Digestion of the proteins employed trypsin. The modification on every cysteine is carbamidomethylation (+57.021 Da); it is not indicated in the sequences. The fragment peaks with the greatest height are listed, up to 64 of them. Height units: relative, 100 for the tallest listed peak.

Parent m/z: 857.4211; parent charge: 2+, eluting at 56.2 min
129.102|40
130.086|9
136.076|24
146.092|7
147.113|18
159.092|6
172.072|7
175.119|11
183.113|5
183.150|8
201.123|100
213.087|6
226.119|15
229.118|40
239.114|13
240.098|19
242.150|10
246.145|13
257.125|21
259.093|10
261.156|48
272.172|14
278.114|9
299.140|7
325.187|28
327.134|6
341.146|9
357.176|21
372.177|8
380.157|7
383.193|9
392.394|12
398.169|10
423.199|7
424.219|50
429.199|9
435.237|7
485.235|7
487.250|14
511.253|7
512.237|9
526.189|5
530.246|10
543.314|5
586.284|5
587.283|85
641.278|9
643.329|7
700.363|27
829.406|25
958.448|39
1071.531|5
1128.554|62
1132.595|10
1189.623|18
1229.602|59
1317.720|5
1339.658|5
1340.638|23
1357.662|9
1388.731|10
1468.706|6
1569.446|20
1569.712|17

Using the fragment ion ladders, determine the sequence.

The 2+ precursor ion, m/z 857.4211, has neutral mass 1712.828 Da.

Take water plus a proton (19.018) as the start and read the y series from the C-terminus:
y1 147.113: +128.095 = K
y2 261.156: +114.043 = N
y3 424.219: +163.063 = Y
y4 587.283: +163.064 = Y
y5 700.363: +113.080 = L/I
y6 829.406: +129.043 = E
y7 958.448: +129.042 = E
y8 1071.531: +113.083 = L/I
y9 1128.554: +57.023 = G
y10 1229.602: +101.048 = T
y11 1357.662: +128.060 = Q
Between the last y ion and the whole peptide (MH+): 356.17 = a stretch that the mass alone does not identify

b series, reading in from the N-terminus, initial value a proton (1.007):
b2 229.118: +228.111 = a gap that fits D + L/I, or E + V, or M + P (order open)
b3 357.176: +128.058 = Q
b4 485.235: +128.059 = Q
b5 586.284: +101.049 = T

These singly charged ions give only part of the sequence: (228.111 Da)QQTGLEELYYNK. Read L as L or I.

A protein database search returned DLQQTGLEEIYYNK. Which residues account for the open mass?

Gap 228.111 -> DL (228.111)
The whole peptide comes to 1712.826 Da, against 1712.828 measured.

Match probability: 0.99
Peak annotations: 147.113 (y1 +K); 261.156 (y2 +N); 424.219 (y3 +Y); 587.283 (y4 +Y); 700.363 (y5 +I); 829.406 (y6 +E); 958.448 (y7 +E); 1071.531 (y8 +L); 1128.554 (y9 +G); 1229.602 (y10 +T); 1357.662 (y11 +Q); 229.118 (b2 +DL); 357.176 (b3 +Q); 485.235 (b4 +Q); 586.284 (b5 +T); 129.102 (y1-H2O); 130.086 (y1-NH3); 1339.658 (y11-H2O); 1340.638 (y11-NH3); 1468.706 (y12-NH3); 201.123 (a2); 242.150 (int(LQ)); 257.125 (int(QQ)); 259.093 (int(EE)); 278.114 (int(YN)); 299.140 (int(YY-CO)); 327.134 (int(YY)); 372.177 (int(LEE)); 429.199 (int(GLEE)); 136.076 (Y immonium)